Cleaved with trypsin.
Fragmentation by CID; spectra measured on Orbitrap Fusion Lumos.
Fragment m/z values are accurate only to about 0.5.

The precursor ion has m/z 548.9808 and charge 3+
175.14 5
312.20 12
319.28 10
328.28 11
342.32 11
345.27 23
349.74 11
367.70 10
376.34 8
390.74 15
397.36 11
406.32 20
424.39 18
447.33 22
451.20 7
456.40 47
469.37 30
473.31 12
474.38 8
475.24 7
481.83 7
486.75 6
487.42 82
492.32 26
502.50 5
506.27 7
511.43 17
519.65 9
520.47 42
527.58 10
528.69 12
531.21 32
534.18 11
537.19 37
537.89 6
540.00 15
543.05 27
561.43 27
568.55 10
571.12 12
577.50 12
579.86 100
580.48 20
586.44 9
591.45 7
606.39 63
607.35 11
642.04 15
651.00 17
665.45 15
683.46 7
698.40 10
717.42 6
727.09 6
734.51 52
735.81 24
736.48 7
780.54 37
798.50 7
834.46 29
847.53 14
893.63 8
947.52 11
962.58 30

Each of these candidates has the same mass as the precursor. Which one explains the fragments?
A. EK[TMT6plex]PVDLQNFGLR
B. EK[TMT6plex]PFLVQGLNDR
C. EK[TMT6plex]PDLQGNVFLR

Select A (EK[TMT6plex]PVDLQNFGLR).

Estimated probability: 99%
Interpreted peaks:
579.86 y10²⁺
487.42 b2
606.39 y5
734.51 y6
456.40 b6²⁺
520.47 b7²⁺
780.54 b5-H2O
531.21 y9²⁺
469.37 b2-H2O
962.58 y8
543.05 p-H2O³⁺
492.32 y4
345.27 y3
447.33 b6-H2O²⁺
424.39 y7²⁺
511.43 b7-H2O²⁺
651.00 b9²⁺
642.04 b9-H2O²⁺
665.45 b4-H2O
847.53 y7
577.50 b8²⁺
607.35 y5 isotope
328.28 y3-NH3
342.32 b4²⁺
568.55 b8-H2O²⁺
367.70 y6²⁺
893.63 b6-H2O
798.50 b5
683.46 b4
481.83 y8²⁺
506.27 y11³⁺
717.42 y6-NH3
727.09 b11-H2O²⁺
175.14 y1